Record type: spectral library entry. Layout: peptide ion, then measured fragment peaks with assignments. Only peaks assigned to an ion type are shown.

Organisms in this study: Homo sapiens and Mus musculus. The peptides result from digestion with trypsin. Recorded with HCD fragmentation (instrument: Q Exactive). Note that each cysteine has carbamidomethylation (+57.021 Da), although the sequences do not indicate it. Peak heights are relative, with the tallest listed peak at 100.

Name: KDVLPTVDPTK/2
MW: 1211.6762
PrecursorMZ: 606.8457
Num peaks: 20
101.107 9 a1
129.102 93 y1-H2O
130.086 32 y1-NH3
147.113 43 y1
226.119 22 b2-H2O
227.102 16 b2-NH3
244.129 33 b2
248.160 15 y2
325.188 30 b3-H2O
326.172 11 b3-NH3
343.200 16 b3
345.213 94 y3
413.201 28 int. PTVD
428.286 20 a4
456.281 29 b4
460.242 18 y4
757.409 100 y7
868.480 17 b8
969.553 13 y9
1084.589 25 y10
Probability correct: 99%

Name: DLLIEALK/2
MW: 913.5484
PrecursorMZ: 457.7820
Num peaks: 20
102.055 3 E immonium
129.102 16 y1-H2O
130.086 11 y1-NH3
147.113 27 y1
201.123 100 a2
229.118 66 b2
242.186 3 y2-H2O
260.197 24 y2
287.183 4 y5(2+)
314.171 32 int. IEA
331.233 23 y3
338.208 3 int. LIE-H2O
342.205 5 b3
343.727 3 y6(2+)
356.219 13 int. LIE
427.255 37 int. LIEA
442.265 7 y4-H2O
460.277 30 y4
573.361 50 y5
686.445 81 y6
Probability correct: 99%